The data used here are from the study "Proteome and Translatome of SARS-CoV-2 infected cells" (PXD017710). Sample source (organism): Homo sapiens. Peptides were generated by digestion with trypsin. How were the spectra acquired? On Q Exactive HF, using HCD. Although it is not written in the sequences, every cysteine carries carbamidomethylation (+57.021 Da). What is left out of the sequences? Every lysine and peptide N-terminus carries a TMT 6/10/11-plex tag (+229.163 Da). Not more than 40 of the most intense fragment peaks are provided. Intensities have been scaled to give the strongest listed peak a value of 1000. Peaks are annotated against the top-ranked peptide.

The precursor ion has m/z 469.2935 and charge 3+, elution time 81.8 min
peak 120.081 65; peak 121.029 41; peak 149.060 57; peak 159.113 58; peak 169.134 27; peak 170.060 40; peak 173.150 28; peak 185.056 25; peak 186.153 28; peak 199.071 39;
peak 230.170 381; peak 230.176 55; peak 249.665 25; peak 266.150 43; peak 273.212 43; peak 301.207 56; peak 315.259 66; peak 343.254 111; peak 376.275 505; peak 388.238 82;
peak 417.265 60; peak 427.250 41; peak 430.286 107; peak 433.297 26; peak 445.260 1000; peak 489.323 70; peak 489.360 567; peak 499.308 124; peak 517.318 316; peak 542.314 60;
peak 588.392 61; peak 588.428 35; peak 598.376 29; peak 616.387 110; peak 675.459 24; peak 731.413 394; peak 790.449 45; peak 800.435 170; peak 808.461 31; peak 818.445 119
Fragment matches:
y1 376.275
y2 489.360
y3 588.428
y4 675.459
b1 343.254
b2 430.286
b3 517.318
b4 616.387
b5 731.413
b6 818.445
b3-H2O 499.308
b4-H2O 598.376
b6-H2O 800.435
a1 315.259
a3 489.323
a4 588.392
a6 790.449
tag ion 230.170
Candidate peptides: {"LSSVDSVLK": "secure, 99%"}
Calculated mass: 1404.8594 Da | Mass error: -0.5 ppm | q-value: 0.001 | Protein: Nck-associated protein 1 (NCKAP1, Q9Y2A7) | Position in protein: 897-905 | Observed mass: 1404.859 Da | Order not shown by the fragments: none